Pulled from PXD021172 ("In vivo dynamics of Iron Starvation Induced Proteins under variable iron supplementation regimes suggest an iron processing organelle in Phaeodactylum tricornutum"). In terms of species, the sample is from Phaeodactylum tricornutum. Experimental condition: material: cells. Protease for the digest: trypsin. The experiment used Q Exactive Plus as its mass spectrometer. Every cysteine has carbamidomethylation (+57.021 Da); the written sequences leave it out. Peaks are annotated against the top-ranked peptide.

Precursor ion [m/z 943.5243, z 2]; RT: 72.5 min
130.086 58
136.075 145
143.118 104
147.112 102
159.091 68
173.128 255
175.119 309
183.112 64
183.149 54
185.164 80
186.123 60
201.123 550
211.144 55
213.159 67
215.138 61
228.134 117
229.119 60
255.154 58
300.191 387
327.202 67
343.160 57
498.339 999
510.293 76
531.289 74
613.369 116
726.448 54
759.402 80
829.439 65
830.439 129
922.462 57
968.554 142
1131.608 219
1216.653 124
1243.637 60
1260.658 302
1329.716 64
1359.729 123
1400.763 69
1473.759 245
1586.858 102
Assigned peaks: y(1) +R = 175.12, y(4) +PLL = 498.34, y(5) +D = 613.37, y(6) +L = 726.45, y(8) +NQ = 968.55, y(9) +Y = 1131.61, y(10) +E = 1260.66, y(11) +V = 1359.73, y(12) +N = 1473.76, y(13) +I = 1586.86, b(2) +SL = 201.12, b(3) +V = 300.19, y(10)-NH3 = 1243.64, b(2)-H2O = 183.11, b(5)-NH3 = 510.29, a(2) = 173.13, int. PL-CO = 183.15, int. LV-CO = 185.16, int. PL = 211.14, int. LV = 213.16, int. IN = 228.13, int. VE = 229.12, int. VIN = 327.20, int. NVE = 343.16, imm. Y = 136.08
Peptide candidates:
#1 SLVINVEYNQLDPLLR (very strong, 99%)
Modifications: none; Cleavages seen: 11 of 15; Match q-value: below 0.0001; From protein: UTP-monosaccharide-1-phosphate uridylyltransferase (PHATRDRAFT_23639, B7GCG1); Location: 410-425; Measured neutral mass: 1885.034 Da; Residues whose order the peaks leave open: S1-L2, N9-Q10, P13-L15